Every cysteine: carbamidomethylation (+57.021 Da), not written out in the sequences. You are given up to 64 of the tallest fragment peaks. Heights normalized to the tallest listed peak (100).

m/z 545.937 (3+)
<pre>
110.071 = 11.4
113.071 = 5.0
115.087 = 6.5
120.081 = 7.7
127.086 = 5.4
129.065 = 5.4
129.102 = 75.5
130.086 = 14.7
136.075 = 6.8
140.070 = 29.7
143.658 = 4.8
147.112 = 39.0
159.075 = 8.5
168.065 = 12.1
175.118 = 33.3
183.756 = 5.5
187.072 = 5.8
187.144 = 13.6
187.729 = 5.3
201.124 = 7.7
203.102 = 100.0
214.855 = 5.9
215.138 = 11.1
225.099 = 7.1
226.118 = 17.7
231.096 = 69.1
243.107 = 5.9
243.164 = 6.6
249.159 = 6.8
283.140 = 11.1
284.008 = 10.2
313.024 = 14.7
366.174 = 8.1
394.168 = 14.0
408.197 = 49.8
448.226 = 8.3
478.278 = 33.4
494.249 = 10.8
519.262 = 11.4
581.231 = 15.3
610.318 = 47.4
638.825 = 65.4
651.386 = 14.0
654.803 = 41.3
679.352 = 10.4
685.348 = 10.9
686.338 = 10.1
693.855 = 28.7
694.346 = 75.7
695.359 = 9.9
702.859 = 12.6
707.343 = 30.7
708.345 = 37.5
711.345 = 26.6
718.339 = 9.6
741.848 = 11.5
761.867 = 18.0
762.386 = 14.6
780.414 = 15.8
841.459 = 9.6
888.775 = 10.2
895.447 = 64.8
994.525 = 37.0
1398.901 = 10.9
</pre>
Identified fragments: 147.11 -> y1; 651.39 -> y5; 780.41 -> y6; 895.45 -> y7; 448.23 -> y7 2+; 994.53 -> y8; 610.32 -> y10 2+; 638.83 -> y11 2+; 702.86 -> y12 2+; 231.10 -> b2; 129.10 -> y1-H2O; 130.09 -> y1-NH3; 693.86 -> y12-H2O 2+; 694.35 -> y12-NH3 2+; 203.10 -> a2; 226.12 -> internal-PQ; 283.14 -> internal-QGP; 120.08 -> imm. F
Proposed sequence: TEQGPQVDETQFKK via the M+1 peak (prob. 90%)
Modified residues: none; Intensity explained: 52%; Cleavages seen: 8 of 13; Protein's organism: Homo sapiens; Precursor neutral mass: 1634.789 Da (M+1 peak); Residues the ladder does not order: T1-E2, P5-Q6, T10-K13

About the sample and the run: Sample species: Homo sapiens. The enzyme used for digestion was trypsin. Fragmentation: HCD.